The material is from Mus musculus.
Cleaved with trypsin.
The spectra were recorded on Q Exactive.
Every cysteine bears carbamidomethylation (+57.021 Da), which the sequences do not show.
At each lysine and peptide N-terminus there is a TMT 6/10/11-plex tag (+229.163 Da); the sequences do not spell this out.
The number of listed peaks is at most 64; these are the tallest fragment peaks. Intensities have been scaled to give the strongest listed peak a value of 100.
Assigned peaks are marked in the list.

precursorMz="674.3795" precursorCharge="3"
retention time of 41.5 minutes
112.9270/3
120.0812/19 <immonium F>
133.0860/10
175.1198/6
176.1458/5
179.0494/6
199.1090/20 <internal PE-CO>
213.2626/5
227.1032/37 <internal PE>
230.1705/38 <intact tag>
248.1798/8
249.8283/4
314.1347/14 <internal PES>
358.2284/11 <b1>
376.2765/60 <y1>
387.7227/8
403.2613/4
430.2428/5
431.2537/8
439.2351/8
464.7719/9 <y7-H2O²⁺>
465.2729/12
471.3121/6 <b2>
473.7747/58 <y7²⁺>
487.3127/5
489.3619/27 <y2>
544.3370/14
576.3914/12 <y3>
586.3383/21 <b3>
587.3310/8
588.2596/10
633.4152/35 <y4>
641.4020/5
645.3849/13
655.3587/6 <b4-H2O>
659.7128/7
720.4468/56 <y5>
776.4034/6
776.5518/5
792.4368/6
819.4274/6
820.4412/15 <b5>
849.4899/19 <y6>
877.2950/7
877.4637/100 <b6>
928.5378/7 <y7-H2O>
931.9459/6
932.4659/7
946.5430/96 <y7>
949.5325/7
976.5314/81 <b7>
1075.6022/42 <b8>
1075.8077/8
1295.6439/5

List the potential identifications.
QIDSFGVVPESGSLK
Est. probability: 99%

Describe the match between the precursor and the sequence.
The theoretical value, m/z 674.3822, yields a relative error of -3.9 ppm.

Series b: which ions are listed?
b1, b2, b3, b5, b6, b7 and b8.

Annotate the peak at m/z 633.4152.
The annotation at m/z 633.4152 is y4, which stands for the last 4 residues (GSLK), charge 1+.

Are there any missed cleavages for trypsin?
Missed cleavages: none.